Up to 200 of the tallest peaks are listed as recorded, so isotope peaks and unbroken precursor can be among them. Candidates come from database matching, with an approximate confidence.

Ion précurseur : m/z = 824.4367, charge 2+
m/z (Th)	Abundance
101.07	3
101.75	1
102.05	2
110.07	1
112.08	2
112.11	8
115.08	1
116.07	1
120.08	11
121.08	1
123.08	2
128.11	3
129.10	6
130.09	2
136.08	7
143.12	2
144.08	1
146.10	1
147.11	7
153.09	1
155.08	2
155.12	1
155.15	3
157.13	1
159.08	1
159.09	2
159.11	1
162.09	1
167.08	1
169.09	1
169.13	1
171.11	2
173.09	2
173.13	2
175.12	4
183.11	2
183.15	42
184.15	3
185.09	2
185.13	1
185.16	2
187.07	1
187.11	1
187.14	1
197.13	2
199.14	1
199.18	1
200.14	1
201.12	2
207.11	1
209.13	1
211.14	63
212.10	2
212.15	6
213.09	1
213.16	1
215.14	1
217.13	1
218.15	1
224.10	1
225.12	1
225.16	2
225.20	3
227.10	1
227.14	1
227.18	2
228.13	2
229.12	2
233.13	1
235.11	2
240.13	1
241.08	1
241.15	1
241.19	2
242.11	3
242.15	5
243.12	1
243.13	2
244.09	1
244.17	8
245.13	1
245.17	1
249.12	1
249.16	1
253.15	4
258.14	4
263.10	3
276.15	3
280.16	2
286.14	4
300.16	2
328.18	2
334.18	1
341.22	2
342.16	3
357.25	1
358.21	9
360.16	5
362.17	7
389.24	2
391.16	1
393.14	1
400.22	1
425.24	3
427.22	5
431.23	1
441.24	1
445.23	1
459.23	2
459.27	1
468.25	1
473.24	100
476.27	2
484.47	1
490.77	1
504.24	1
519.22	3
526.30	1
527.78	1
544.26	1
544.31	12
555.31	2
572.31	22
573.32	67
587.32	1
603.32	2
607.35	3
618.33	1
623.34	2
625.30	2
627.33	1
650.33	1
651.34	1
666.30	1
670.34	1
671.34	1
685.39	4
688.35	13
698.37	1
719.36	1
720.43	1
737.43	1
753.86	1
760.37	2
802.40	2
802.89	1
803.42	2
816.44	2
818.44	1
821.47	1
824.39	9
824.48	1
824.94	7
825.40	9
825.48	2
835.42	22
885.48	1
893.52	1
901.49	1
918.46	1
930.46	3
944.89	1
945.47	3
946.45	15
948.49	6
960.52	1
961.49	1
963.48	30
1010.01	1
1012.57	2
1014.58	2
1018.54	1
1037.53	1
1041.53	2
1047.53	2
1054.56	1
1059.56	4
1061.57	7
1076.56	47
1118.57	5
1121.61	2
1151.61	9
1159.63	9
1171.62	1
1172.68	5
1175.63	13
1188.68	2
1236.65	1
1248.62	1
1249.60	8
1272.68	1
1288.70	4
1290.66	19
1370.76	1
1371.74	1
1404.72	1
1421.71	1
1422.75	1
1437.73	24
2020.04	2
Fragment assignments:
101.07 → imm. Q
102.05 → imm. E
112.11 → a1
120.08 → imm. F
121.08 → imm. F 13C
129.10 → y1-H2O
130.09 → y1-NH3
147.11 → y1
167.08 → PS-H2O internal
173.13 → SL-CO internal
183.11 → SL-H2O internal
183.15 → a2
184.15 → a2 13C
185.09 → PS internal
185.16 → VI-CO internal
201.12 → SL internal
211.14 → b2
212.15 → b2 13C
213.09 → DP internal
213.16 → VI internal
215.14 → LE-CO internal
225.12 → LE-H2O internal
235.11 → FD-CO internal
242.15 → IQ internal
243.13 → LE internal
258.14 → y2-H2O
263.10 → FD internal
276.15 → y2
328.18 → DVI internal
341.22 → VIQ internal
358.21 → b3
360.16 → FDP internal
362.17 → FDV internal
389.24 → y3
391.16 → QFD internal
427.22 → PSLE internal
473.24 → b4
476.27 → y4
504.24 → IQFD internal
544.31 → a5
555.31 → y5-H2O
572.31 → b5
573.32 → y5
670.34 → y6-H2O
685.39 → b6
688.35 → y6
835.42 → y7
945.47 → y8-H2O
946.45 → y8-NH3
960.52 → b8
963.48 → y8
1076.56 → y9
1175.63 → y10
1290.66 → y11
1437.73 → y12
Candidates, best first:
#1 [+26.0157]-LAFDVIQFDPSLEK - highly likely
Calculated monoisotopic mass: 1646.8556 Da | Matched intensity: 69% | Order not shown by the fragments: L1-A2

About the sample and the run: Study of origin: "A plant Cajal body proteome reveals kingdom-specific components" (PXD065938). The sample comes from Nicotiana benthamiana. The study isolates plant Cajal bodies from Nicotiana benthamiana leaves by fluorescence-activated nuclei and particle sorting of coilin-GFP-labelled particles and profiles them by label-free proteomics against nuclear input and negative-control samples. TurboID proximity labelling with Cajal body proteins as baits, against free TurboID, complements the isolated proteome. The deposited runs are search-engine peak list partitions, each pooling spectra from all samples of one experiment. The sample: material: leaf nuclear fractions and isolated Cajal bodies; extract: fluorescence-activated sorted nuclei and particles, crosslink reversed; method: label-free, Orbitrap Exploris 480, top20 HCD; pooled peak list. Protease used: trypsin. Multiply charged fragments may be listed at their singly charged m/z, since the data were charge-deconvoluted.